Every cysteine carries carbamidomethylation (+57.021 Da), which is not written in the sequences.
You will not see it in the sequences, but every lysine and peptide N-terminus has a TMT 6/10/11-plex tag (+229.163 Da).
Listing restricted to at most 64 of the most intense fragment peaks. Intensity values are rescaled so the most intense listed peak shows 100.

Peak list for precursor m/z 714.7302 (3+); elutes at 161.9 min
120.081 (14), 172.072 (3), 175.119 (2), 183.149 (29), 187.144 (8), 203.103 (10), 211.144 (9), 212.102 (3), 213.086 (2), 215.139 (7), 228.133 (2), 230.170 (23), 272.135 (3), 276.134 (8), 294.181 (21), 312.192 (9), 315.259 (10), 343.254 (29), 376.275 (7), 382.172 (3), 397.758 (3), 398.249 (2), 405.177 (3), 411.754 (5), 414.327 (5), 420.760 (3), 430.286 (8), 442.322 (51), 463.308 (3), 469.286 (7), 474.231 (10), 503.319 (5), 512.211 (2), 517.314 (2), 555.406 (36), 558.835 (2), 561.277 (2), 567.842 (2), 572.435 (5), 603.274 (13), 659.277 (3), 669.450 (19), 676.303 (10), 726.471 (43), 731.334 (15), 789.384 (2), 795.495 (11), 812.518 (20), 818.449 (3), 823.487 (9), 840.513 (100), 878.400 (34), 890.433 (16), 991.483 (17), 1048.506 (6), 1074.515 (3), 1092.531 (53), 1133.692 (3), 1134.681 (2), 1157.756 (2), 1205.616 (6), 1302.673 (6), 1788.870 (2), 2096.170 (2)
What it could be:
1. LVINGNPITIFQERDPS (confidence 0.99)
Theoretical neutral mass: 2141.1684 Da; Error: +0.2 ppm; Intensity explained: 84%; Bond coverage: 14 of 16; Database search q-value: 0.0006; Taxon: Homo sapiens; Measured neutral mass: 2141.169 Da; Cleavage: one end was not made by the enzyme; Order taken from the database: R14-D15, P16-S17
Fragment annotation: {"120.081": "F immonium", "172.072": "int(NG)", "183.149": "int(PI-CO)", "187.144": "int(IT-CO)", "203.103": "y2+", "211.144": "int(PI)", "212.102": "int(NP)", "213.086": "int(DP)", "215.139": "int(IT)", "228.133": "int(IN)", "230.170": "whole tag", "272.135": "int(RD)", "276.134": "int(FQ)", "294.181": "int(PIT-H2O)", "312.192": "int(PIT)", "315.259": "a1+", "343.254": "b1+", "405.177": "int(FQE)", "414.327": "a2+", "442.322": "b2+", "474.231": "y4+", "555.406": "b3+", "561.277": "int(FQER)", "603.274": "y5+", "669.450": "b4+", "726.471": "b5+", "731.334": "y6+", "812.518": "a6+", "823.487": "b6-NH3+", "840.513": "b6+", "878.400": "y7+", "991.483": "y8+", "1074.515": "y9-H2O+", "1092.531": "y9+", "1133.692": "b9-H2O+", "1134.681": "b9-NH3+", "1205.616": "y10+", "1302.673": "y11+"}

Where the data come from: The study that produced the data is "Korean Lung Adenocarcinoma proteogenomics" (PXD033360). Origin (species): Homo sapiens. Conditions of this sample: material: lung tissue; clinical group: never-smoker lung adenocarcinoma without EGFR or ALK alteration; extract: tryptic peptides, high-pH reversed-phase fraction, global proteome; fraction: 12. The digest was prepared with trypsin. Tandem mass spectra were obtained on Q Exactive by means of HCD fragmentation.